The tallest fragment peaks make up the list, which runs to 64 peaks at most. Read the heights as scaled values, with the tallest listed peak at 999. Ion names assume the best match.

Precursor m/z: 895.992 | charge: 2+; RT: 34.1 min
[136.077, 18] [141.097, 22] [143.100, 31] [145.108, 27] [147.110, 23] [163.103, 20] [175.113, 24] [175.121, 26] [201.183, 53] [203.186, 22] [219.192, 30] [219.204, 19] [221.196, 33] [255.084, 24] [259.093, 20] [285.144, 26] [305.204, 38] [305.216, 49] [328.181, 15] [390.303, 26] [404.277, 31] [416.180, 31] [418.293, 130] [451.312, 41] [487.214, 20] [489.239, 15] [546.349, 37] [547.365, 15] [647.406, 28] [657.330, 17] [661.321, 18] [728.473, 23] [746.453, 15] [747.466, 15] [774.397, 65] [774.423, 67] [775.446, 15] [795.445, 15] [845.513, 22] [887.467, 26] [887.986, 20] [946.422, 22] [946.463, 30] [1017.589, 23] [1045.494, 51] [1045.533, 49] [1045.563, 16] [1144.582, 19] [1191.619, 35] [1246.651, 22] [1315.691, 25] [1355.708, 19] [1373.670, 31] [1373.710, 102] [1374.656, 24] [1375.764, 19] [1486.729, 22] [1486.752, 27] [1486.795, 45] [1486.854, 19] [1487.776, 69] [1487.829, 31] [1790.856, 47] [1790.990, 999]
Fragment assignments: y1 at 175.121; y4 at 489.239; y6 at 661.321; y7 at 774.423; y9 at 946.463; y10 at 1045.533; y11 at 1144.582; y13 at 1373.710; b1 at 418.293; b2 at 546.349; b3 at 647.406; b7 at 1017.589; b12 at 1487.829; y13-H2O at 1355.708; b4-H2O at 728.473; a1 at 390.303; parent at 1790.990; int. TQGE at 416.180
Candidate sequences:
#1 (itraq8)-IQTVVGDIATQGER (prob. 0.65)
#2 (itraq8)-IQTVVGDLATQGER (prob. 0.35)

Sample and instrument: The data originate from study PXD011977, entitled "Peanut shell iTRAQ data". Taxonomy: Arachis hypogaea. The sample: run type: fraction series; material: shell; extract: high-pH reversed-phase peptide fraction; itraq channels: mixed treatment conditions. enzyme=trypsin. MS used: TripleTOF 5600.